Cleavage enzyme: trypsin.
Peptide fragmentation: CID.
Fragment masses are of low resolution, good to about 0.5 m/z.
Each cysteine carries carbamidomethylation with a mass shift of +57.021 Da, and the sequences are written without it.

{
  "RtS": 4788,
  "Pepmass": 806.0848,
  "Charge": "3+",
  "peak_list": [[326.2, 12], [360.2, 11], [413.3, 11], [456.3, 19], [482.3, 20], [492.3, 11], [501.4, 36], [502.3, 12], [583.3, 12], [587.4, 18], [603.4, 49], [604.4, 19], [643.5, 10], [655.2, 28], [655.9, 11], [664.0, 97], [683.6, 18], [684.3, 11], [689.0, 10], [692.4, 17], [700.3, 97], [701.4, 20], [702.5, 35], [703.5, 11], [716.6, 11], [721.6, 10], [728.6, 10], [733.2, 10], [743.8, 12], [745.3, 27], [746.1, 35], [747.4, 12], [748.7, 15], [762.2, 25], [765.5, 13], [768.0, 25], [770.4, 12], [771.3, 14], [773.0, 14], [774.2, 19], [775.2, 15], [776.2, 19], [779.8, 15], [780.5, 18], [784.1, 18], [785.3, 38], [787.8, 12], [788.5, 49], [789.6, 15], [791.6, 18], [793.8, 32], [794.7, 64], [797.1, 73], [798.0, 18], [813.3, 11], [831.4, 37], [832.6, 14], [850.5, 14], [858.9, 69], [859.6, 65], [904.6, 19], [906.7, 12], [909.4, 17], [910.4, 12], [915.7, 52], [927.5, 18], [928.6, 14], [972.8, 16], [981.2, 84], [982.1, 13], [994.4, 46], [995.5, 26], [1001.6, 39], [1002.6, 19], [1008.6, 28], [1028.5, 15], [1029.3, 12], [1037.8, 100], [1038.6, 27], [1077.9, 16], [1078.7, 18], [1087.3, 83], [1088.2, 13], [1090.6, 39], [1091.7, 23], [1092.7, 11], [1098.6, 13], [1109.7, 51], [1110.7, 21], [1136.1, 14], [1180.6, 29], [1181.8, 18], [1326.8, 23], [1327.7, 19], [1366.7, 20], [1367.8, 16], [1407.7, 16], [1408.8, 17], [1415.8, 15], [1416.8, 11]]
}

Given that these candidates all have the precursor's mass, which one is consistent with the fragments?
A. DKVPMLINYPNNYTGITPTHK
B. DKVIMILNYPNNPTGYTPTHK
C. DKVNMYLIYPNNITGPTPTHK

B: DKVIMILNYPNNPTGYTPTHK.

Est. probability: 0.99
Peak identities:
| m/z | ion |
|---|---|
| 482.3 | y4 |
| 583.3 | y5 |
| 904.6 | y8 |
| 1001.6 | y9 |
| 501.4 | y9++ |
| 1326.8 | y12 |
| 664.0 | y12++ |
| 745.3 | y13++ |
| 858.9 | y15++ |
| 915.7 | y16++ |
| 981.2 | y17++ |
| 1037.8 | y18++ |
| 1087.3 | y19++ |
| 456.3 | b4 |
| 587.4 | b5 |
| 700.3 | b6 |
| 813.3 | b7 |
| 927.5 | b8 |
| 1090.6 | b9 |
| 1415.8 | b12 |
| 701.4 | b6 13C |
| 1002.6 | y9 13C |
| 1091.7 | b9 13C |
| 1327.7 | y12 13C |
| 1416.8 | b12 13C |